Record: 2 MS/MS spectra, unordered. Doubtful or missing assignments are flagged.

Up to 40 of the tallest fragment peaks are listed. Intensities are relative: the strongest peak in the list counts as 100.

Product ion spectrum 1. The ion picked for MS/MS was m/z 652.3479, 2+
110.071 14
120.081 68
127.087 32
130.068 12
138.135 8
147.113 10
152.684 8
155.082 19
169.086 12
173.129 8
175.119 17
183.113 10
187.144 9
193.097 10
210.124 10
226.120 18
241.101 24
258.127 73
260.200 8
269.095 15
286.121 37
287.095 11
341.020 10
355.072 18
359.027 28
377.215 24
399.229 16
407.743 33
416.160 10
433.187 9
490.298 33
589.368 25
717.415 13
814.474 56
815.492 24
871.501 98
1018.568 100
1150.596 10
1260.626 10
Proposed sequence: [Delta:H(2)C(2)]-QMFGPQVLTTR
Posterior probability: 0.85
Monoisotopic mass: 1302.6754 Da
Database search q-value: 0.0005
From protein: G protein pathway suppressor 2 (Gps2, Q921N8)
Measured neutral mass: 1302.681 Da
Peak annotations:
110.071 14 n/a
120.081 68 Imm-F
127.087 32 a1
130.068 12 n/a
138.135 8 n/a
147.113 10 n/a
152.684 8 n/a
155.082 19 b1
169.086 12 n/a
173.129 8 n/a
175.119 17 y1
183.113 10 n/a
187.144 9 n/a
193.097 10 n/a
210.124 10 n/a
226.120 18 int. PQ
241.101 24 n/a
258.127 73 a2
260.200 8 n/a
269.095 15 b2-NH3
286.121 37 b2
287.095 11 n/a
341.020 10 n/a
355.072 18 n/a
359.027 28 n/a
377.215 24 y3
399.229 16 y7-NH3++
407.743 33 y7++
416.160 10 b3-NH3
433.187 9 b3
490.298 33 y4
589.368 25 y5
717.415 13 y6
814.474 56 y7
815.492 24 n/a
871.501 98 y8
1018.568 100 y9
1150.596 10 n/a
1260.626 10 n/a

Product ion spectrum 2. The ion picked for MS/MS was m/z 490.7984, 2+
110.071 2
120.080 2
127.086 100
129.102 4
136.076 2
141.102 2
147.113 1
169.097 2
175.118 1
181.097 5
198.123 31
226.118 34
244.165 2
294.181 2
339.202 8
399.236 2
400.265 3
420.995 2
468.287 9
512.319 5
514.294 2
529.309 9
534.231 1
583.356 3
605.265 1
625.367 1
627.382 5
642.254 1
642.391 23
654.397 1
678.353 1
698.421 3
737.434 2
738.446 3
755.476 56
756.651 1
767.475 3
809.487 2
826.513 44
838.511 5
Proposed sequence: [Carbamidomethyl]-PALLERPK
Posterior probability: 0.55
Measured neutral mass: 979.582 Da
Peak annotations:
110.071 2 n/a
120.080 2 n/a
127.086 100 a1
129.102 4 y1-H2O
136.076 2 n/a
141.102 2 n/a
147.113 1 y1
169.097 2 n/a
175.118 1 n/a
181.097 5 n/a
198.123 31 a2
226.118 34 b2
244.165 2 y2
294.181 2 n/a
339.202 8 b3
399.236 2 int. LER
400.265 3 y3
420.995 2 n/a
468.287 9 n/a
512.319 5 int. LLER
514.294 2 n/a
529.309 9 y4
534.231 1 n/a
583.356 3 n/a
605.265 1 n/a
625.367 1 y5-NH3
627.382 5 n/a
642.254 1 n/a
642.391 23 y5
654.397 1 n/a
678.353 1 n/a
698.421 3 n/a
737.434 2 b6
738.446 3 y6-NH3
755.476 56 y6
756.651 1 n/a
767.475 3 n/a
809.487 2 y7-NH3
826.513 44 y7
838.511 5 n/a

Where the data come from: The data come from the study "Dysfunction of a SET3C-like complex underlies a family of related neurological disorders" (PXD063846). Sample source (organism): Mus musculus. Peptides were generated by digestion with trypsin. Fragmentation method: HCD.